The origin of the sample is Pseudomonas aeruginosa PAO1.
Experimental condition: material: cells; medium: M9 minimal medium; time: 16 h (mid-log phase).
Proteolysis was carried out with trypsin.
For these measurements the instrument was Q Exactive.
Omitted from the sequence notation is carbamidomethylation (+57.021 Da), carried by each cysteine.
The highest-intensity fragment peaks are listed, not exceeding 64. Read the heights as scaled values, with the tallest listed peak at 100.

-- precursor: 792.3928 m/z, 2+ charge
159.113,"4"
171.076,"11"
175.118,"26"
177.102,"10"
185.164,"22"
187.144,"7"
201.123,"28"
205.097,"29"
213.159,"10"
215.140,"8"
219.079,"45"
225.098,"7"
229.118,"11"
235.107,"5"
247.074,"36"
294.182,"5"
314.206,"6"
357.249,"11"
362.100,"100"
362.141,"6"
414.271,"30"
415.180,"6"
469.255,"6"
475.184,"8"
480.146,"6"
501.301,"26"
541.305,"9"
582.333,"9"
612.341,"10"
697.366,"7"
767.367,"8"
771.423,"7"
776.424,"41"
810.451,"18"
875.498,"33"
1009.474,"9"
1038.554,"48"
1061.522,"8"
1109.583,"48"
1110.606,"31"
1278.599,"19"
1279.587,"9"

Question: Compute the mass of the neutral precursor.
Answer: Using (m/z − 1.00728) × 2, the mass is 1582.771 Da.

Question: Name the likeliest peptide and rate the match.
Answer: {"DMDIAYVFQSGPLK": "99%"}

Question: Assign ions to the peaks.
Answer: 201.123 [internal-DI-28], 219.079 [a2], 229.118 [internal-DI], 235.107 [internal-AY], 247.074 [b2], 357.249 [y3], 362.100 [b3], 414.271 [y4], 475.184 [b4], 501.301 [y5], 612.341 [y6-17], 776.424 [y7], 875.498 [y8], 1038.554 [y9], 1109.583 [y10]

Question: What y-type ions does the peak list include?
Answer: y3, y4, y5, y7, y8, y9 and y10.

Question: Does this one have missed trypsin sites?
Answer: There are none.

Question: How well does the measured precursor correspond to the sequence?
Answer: Taking 792.3923 as the calculated m/z, the error equals +0.6 ppm.